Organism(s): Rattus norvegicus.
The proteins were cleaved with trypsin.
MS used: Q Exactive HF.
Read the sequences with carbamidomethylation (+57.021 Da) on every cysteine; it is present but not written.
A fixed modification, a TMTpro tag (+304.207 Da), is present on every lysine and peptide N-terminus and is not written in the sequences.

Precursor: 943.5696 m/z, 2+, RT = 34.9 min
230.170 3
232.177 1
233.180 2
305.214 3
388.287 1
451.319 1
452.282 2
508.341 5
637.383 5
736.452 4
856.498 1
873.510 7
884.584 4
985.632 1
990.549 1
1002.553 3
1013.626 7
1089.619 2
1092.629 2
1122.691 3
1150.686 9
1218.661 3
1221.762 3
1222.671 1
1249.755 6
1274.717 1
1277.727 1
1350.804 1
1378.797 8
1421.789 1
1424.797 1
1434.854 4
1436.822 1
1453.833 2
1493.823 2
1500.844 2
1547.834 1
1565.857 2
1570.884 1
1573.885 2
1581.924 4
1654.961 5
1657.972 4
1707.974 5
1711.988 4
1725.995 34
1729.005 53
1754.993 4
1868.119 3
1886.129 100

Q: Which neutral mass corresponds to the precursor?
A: The m/z less the proton mass (1.00728), all multiplied by 2, is 1885.125 Da.

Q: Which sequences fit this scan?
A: {"FKEHVEGK": 0.99}

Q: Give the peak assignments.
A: tag ion at 305.214, y1 at 451.319, b1 at 452.282, y2 at 508.341, y3 at 637.383, y4 at 736.452, y5 at 873.510, b2 at 884.584, a3 at 985.632, y6 at 1002.553, b3 at 1013.626, a4 at 1122.691, b4 at 1150.686, a5 at 1221.762, b5 at 1249.755, a6 at 1350.804, b6 at 1378.797, y7 at 1434.854, prec at 1886.129